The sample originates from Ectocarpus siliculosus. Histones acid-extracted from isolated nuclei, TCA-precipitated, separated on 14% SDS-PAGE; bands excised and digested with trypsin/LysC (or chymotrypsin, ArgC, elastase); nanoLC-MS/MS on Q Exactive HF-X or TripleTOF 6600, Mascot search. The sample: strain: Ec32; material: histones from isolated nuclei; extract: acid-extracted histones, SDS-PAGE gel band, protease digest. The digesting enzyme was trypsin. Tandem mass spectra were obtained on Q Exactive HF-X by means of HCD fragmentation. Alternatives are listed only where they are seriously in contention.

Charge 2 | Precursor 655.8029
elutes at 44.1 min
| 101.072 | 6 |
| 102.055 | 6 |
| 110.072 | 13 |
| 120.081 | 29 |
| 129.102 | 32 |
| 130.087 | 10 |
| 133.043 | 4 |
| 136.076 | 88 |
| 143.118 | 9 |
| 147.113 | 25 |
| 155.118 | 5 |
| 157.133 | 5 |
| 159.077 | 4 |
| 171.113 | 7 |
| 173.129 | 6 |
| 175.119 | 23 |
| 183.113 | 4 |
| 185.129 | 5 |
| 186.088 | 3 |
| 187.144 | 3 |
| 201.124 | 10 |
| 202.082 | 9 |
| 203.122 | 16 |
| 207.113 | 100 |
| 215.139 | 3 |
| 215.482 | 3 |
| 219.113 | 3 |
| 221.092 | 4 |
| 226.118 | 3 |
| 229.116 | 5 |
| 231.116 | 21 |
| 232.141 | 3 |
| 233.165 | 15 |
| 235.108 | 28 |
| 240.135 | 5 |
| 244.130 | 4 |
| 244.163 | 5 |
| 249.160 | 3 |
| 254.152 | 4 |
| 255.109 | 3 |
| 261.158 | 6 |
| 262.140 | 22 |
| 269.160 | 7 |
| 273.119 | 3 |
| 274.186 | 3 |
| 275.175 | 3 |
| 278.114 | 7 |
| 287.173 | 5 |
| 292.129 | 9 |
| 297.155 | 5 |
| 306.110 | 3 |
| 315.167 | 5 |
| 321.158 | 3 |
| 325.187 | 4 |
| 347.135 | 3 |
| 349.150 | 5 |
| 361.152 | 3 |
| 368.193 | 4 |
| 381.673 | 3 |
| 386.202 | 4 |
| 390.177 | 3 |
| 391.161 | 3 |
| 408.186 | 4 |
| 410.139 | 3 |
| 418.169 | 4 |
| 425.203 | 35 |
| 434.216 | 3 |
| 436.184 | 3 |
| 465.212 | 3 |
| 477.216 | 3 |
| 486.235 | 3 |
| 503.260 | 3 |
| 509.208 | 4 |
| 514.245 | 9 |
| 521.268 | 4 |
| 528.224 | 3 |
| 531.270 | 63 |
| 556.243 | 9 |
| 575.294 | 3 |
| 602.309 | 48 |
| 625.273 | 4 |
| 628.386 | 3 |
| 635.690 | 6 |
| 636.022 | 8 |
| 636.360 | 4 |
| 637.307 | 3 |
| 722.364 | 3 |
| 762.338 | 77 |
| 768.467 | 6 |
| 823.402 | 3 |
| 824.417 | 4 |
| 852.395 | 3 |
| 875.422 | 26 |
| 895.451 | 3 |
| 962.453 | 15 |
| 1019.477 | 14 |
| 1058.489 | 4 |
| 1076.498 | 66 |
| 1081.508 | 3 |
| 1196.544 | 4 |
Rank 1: AYGGSLC(+57.02)APC(+57.02)VR (99%)
PTMs: carbamidomethylation on C7 and carbamidomethylation on C10; Chemical formula: C54H87N17O17S2; Share of listed intensity explained: 58%; Bond coverage: 10 of 11; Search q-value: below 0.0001; Protein: Ribosomal protein L34 (Esi_0100_0097, D8LCD1); Location: 98-109; Measured neutral mass: 1309.591 Da; Order taken from the database: A1-Y2
Annotation:
175.119  y1
274.186  y2
434.216  y3
531.270  y4
602.309  y5
762.338  y6
381.673  y6++
875.422  y7
962.453  y8
1019.477  y9
1076.498  y10
235.108  b2
292.129  b3
349.150  b4
436.184  b5
514.245  y4-NH3
1058.489  y10-H2O
418.169  b5-H2O
207.113  a2
321.158  a4
408.186  a5
173.129  int(SL-CO)
183.113  int(SL-H2O)
201.124  int(SL)
202.082  int(GGS)
221.092  int(YG)
278.114  int(YGG)
315.167  int(GGSL)
361.152  int(SLC(+57.02))
133.043  immonium C(cam)
136.076  immonium Y